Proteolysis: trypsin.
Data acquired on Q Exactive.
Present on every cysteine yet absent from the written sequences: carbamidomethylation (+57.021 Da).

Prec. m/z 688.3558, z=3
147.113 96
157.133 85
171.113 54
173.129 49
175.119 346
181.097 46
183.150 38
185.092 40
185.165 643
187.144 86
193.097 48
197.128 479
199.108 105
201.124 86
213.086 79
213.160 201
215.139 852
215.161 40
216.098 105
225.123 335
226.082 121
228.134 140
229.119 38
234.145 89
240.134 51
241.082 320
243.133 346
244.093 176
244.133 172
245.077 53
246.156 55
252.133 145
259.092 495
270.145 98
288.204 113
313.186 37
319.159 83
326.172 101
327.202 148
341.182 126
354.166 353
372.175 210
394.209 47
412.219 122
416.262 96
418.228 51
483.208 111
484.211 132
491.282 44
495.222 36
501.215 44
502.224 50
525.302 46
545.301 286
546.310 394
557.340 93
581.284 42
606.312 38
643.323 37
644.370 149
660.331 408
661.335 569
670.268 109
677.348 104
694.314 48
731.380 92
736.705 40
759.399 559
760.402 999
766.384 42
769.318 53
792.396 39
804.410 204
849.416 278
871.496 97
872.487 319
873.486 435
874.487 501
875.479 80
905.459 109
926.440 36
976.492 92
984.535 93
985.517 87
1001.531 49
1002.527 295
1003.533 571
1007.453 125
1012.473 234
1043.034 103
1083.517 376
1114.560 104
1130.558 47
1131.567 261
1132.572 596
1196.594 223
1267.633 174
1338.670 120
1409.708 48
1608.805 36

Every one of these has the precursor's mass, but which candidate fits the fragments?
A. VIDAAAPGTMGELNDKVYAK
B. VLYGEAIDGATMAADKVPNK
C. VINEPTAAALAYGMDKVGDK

C, peptide VINEPTAAALAYGMDKVGDK. b and y ions matched to peaks: 4 for A, 2 for B and 14 for C.

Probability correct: 0.99
Peak labels:
147.11 → y1
185.17 → a2
213.16 → b2
244.13 → y2-H2O
252.13 → int. PTA-H2O
270.15 → int. PTA
319.16 → y3
327.20 → b3
341.18 → int. PTAA
412.22 → int. PTAAA
418.23 → y4
525.30 → int. PTAAAL
661.34 → y13-NH3++
792.40 → y7
804.41 → y16++
849.42 → y8
1012.47 → y9
1083.52 → y10
1196.59 → y11
1267.63 → y12
1338.67 → y13
1409.71 → y14